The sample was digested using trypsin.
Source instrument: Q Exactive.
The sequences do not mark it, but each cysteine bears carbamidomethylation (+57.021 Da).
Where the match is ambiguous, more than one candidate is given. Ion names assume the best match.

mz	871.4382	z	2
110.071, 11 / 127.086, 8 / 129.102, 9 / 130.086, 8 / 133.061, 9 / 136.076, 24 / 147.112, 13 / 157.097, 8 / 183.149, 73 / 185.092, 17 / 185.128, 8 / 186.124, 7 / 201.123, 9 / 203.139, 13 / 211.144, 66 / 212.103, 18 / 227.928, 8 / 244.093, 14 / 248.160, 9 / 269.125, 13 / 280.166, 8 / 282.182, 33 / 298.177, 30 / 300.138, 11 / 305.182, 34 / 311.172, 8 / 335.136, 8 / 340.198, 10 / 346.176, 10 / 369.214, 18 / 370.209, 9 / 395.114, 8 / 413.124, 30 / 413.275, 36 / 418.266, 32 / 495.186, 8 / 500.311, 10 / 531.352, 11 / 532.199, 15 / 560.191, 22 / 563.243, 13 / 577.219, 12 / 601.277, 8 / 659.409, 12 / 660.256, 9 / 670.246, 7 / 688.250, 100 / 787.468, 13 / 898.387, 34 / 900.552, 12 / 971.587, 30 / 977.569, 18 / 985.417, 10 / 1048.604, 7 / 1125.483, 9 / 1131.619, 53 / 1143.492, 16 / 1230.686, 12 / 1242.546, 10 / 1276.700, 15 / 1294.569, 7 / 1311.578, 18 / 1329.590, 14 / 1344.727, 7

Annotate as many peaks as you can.
imm H (110.07); y2-H2O (185.13); y2 (203.14); int PIS-H2O (280.17); int PLA (282.18); int PIS (298.18); int SPLA (369.21); b3-H2O (395.11); b3 (413.12); y4 (413.28); y5 (500.31); a4 (532.20); b4 (560.19); b10-H2O(2+) (563.24); a5 (660.26); b5-H2O (670.25); b5 (688.25); b7 (898.39); b8 (985.42); b10-H2O (1125.48); b10 (1143.49); b11 (1242.55); b12-H2O (1311.58); b12 (1329.59)

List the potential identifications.
CDHFQPISTGVSPLAL
Certainty: 90%
Alternative assignments: nothing close

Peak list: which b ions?
b3, b4, b5, b7, b8, b10, b11 and b12.

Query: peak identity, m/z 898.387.
The signal at m/z 898.387 corresponds to b7, namely the first 7 residues (CDHFQPI), charge 1+.